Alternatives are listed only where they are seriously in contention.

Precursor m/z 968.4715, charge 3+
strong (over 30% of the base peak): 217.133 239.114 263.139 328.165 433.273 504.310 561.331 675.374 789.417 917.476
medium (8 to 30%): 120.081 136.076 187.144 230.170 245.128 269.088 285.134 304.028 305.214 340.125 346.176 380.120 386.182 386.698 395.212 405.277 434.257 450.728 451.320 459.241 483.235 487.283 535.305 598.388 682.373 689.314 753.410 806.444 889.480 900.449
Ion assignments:
433.273 → b1
917.476 → b6
504.310 → b2
789.417 → b5
675.374 → b4
561.331 → b3
263.139 → y2
239.114 → internal-HT
245.128 → y2-H2O
285.134 → internal-FH
305.214 → whole tag
346.176 → y3-H2O
483.235 → y4-H2O
120.081 → Imm-F
900.449 → b6-NH3
386.182 → internal-FHT
889.480 → a6
405.277 → a1
136.076 → Imm-Y
689.314 → internal-PFTLDD
487.283 → b2-NH3
Call: (+304.21)-QAGNNQPFTLDDVQYM(+15.99)IFHTPF
Confidence: high, 90%
Molecular formula: C126[13C]7H192N30[15N]2O39S; Calculated mass: 2902.3921 Da; Precursor error: +0.2 ppm; Cleavages seen: 7 of 21; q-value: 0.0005; Order taken from the database: P7-T20, P21-F22

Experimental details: organism=Rattus norvegicus. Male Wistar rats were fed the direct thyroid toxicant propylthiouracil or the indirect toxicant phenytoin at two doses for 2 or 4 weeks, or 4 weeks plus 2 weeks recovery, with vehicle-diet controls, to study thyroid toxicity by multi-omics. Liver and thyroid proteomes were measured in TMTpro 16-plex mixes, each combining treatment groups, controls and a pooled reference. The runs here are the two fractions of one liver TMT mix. Sample details: strain: Wistar (RjHan:WI), male; material: liver; fraction: 1. Digestion: trypsin. Note that the data were acquired on Q Exactive HF with HCD fragmentation.